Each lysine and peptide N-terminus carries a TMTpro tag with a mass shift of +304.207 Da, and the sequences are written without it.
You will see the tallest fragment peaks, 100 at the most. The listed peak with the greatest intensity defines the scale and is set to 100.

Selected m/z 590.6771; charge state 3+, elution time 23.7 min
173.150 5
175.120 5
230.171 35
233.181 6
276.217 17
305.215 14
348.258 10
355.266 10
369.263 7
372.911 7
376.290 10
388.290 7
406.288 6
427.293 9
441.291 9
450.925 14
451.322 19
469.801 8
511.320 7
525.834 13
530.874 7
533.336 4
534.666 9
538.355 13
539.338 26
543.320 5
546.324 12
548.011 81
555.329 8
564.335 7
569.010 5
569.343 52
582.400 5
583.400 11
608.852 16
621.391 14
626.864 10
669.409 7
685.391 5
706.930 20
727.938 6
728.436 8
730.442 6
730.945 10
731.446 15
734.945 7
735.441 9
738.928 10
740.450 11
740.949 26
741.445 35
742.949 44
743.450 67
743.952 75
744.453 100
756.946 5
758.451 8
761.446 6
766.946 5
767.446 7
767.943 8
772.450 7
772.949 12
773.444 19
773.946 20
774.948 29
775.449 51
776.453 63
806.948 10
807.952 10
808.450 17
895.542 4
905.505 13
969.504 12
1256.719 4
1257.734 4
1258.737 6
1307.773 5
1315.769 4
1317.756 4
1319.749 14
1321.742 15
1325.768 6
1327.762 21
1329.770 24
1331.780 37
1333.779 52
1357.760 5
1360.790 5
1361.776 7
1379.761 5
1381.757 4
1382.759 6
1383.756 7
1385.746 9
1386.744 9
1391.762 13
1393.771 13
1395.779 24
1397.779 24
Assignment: KGSGM(+15.99)M(+15.99)SK
Reliability: 90%
Modifications: oxidation on M5 and oxidation on M6 | Elemental formula: C56[13C]21H135N13[15N]6O22S2 | Calculated mass: 1768.9997 Da | Precursor mass error: +5.5 ppm | Bond coverage: 6 of 7 | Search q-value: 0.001 | Organism: Mus musculus | Precursor neutral mass: 1769.009 Da
Peak labels:
569.343  p-CH4SO^3
451.322  y1
305.215  whole tag
621.391  y3-CH4SO
538.355  y2
969.504  y7-CH4SO
441.291  b3^2
469.801  b4^2
369.263  b1^2
543.320  b5^2
685.391  y3

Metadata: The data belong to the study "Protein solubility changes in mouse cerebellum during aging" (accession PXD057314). The sample was obtained from Mus musculus. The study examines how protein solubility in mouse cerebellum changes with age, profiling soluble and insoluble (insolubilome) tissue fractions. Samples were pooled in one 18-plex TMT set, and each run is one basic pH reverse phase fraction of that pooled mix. Recorded for this sample: run type: fraction series; material: cerebellum; fraction: 20. Proteolytic enzyme: trypsin. Instrument: Orbitrap Exploris 480 (fragmentation by HCD).